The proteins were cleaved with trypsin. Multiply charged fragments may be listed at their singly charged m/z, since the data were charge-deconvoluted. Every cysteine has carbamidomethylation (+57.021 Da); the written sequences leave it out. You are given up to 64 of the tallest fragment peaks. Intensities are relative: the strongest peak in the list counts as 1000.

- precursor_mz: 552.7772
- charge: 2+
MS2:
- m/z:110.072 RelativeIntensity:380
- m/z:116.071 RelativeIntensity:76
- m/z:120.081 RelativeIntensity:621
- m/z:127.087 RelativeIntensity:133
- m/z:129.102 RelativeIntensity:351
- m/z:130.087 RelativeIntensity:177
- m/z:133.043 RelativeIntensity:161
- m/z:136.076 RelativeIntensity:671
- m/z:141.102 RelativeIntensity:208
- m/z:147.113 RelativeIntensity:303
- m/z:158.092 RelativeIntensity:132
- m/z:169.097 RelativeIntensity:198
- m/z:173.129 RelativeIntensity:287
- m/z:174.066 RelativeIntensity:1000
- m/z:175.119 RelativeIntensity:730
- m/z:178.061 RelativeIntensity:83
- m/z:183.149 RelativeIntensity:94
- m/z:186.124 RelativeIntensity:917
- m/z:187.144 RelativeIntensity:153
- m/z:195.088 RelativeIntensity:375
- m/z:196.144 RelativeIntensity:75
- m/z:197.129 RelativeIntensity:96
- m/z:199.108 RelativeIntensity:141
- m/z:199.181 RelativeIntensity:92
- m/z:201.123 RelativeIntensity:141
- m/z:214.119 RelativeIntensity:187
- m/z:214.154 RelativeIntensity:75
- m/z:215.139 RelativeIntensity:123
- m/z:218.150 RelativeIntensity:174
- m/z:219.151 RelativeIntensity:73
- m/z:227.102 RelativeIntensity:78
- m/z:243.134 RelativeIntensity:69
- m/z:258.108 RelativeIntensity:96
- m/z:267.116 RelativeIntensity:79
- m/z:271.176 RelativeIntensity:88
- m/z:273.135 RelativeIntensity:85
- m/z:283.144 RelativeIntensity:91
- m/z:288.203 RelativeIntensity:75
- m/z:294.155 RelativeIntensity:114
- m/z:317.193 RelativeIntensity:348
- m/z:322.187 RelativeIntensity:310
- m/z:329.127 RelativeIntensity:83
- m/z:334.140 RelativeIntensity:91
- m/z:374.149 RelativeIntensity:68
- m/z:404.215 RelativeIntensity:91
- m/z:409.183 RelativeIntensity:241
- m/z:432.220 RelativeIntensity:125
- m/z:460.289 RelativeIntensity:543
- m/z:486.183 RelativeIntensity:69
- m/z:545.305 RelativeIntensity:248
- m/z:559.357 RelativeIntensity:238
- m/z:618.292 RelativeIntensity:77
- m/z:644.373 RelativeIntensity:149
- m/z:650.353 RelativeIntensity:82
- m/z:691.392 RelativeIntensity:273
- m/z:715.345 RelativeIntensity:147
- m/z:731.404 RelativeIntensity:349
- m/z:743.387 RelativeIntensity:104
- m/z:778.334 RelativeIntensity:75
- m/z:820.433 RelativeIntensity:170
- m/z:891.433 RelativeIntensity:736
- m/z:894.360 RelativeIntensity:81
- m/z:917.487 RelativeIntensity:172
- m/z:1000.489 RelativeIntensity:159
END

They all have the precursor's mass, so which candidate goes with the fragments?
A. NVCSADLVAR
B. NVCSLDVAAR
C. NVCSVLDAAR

Candidate C: NVCSVLDAAR. Matches among the b and y ions: 6 for A, 7 for B and 9 for C.

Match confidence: very strong, 99%
Annotation: 175.119 y1 +R, 317.193 y3 +AA, 432.220 y4 +D, 545.305 y5 +L, 644.373 y6 +V, 731.404 y7 +S, 891.433 y8 +C, 214.119 b2 +NV, 374.149 b3 +C, 158.092 y1-NH3, 186.124 a2, 258.108 int DAA, 133.043 immonium C(cam)